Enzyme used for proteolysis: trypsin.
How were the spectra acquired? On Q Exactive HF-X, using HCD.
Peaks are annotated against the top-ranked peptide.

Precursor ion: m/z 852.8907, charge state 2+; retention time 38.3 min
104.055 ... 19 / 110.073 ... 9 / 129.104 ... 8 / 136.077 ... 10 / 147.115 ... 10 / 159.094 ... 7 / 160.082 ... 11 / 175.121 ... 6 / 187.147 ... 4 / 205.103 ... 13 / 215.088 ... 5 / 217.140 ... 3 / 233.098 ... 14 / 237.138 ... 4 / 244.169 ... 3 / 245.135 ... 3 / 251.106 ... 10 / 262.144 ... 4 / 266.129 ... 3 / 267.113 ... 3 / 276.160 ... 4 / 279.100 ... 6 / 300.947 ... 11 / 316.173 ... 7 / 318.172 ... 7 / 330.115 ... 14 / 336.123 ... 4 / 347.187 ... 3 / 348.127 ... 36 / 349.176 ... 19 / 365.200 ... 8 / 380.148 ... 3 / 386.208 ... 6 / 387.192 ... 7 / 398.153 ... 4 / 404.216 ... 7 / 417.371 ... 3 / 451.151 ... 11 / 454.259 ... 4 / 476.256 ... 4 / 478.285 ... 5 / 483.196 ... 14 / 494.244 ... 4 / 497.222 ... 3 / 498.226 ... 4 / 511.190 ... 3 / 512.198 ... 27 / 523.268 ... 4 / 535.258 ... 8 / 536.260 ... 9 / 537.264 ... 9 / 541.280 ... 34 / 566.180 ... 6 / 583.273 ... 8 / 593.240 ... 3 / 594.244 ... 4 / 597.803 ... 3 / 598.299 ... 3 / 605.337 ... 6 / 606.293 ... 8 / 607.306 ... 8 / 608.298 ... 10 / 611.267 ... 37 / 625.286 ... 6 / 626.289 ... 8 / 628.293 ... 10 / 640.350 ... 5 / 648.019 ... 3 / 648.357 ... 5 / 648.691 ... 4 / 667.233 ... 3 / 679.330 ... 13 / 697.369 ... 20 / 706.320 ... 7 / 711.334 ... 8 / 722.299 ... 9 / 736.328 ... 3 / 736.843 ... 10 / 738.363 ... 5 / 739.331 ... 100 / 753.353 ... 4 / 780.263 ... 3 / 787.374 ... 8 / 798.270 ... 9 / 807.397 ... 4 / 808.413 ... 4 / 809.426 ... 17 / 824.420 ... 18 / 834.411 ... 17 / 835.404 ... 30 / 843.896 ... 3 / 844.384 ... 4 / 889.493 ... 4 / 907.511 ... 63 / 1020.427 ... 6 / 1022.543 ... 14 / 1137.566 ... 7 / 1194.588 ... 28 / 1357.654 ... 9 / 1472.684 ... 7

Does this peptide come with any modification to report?
None.

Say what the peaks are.
104.055 = imm. M, 110.073 = imm. H, 129.104 = y1-18, 136.077 = imm. Y, 147.115 = y1, 205.103 = a2, 215.088 = b2-18, 233.098 = b2, 276.160 = y2, 330.115 = b3-18, 336.123 = int DYG, 348.127 = b3, 365.200 = int VHQ, 380.148 = int TDY, 386.208 = y3-18, 387.192 = y3-17, 404.216 = y3, 451.151 = int DYGD, 454.259 = y8^2, 483.196 = a4, 494.244 = int VHQE, 511.190 = b4, 523.268 = y4-18, 541.280 = y4, 597.803 = y11^2, 598.299 = y11^2+i, 640.350 = y5, 679.330 = y12^2, 697.369 = y6, 736.843 = y13^2, 780.263 = b7-18, 787.374 = y14^2, 798.270 = b7, 844.384 = prec-17^2, 889.493 = y8-18, 907.511 = y8, 1022.543 = y9, 1137.566 = y10, 1194.588 = y11, 1357.654 = y12, 1472.684 = y13

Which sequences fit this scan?
MTDYGDDPLGVHQEK (0.99)